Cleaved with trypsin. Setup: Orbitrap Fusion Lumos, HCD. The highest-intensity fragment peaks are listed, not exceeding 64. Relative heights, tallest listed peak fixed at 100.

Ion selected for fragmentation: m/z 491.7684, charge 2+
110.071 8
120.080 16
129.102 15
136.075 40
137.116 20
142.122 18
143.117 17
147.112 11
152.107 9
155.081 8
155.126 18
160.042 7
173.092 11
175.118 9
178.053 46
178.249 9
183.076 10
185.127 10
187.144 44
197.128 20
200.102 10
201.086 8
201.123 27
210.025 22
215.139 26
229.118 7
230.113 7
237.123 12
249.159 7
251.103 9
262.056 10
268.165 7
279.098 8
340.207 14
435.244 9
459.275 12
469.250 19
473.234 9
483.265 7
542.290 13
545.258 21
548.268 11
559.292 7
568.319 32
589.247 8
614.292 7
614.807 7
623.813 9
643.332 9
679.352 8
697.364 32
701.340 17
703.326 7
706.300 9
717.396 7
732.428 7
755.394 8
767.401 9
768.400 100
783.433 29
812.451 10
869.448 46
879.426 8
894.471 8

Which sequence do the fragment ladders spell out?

Neutral mass 981.522 Da (precursor m/z 491.7684, 2+).

Stepping through the y ions from the C-terminus, beginning from water plus a proton (19.018):
y1 155.126: +136.108 = K(+8.01)
y3 340.207: +185.081 = possibly A + N, or G + Q
y4 469.250: +129.043 = E
y5 568.319: +99.069 = V
y6 697.364: +129.045 = E
y7 768.400: +71.036 = A
y8 869.448: +101.048 = T
Subtract the last y ion from the whole peptide (MH+): 113.08 = L/I

Series: b; read from: N-terminus; start: a proton (1.007):
b2 215.139: +214.132 = possibly L/I + T
b? 643.332: +428.193 = residues left unassigned
Difference between MH+ less water and the last b ion: 321.19 = residues left unassigned

Partial sequence: LTAEVE<gap 185.081>K[+8.0142]. Leu and Ile weigh the same, so both are written L.

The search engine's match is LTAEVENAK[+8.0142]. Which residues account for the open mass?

The gap of 185.081 is NA, calculated 185.080.
The peptide's calculated mass is 981.522 Da.

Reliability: confident, 99%
Peak identities:
m/z 155.126: y1
m/z 340.207: y3
m/z 469.250: y4
m/z 568.319: y5
m/z 697.364: y6
m/z 768.400: y7
m/z 869.448: y8
m/z 215.139: b2
m/z 643.332: b6
m/z 137.116: y1-H2O
m/z 679.352: y6-H2O
m/z 197.128: b2-H2O
m/z 268.165: b3-H2O
m/z 187.144: a2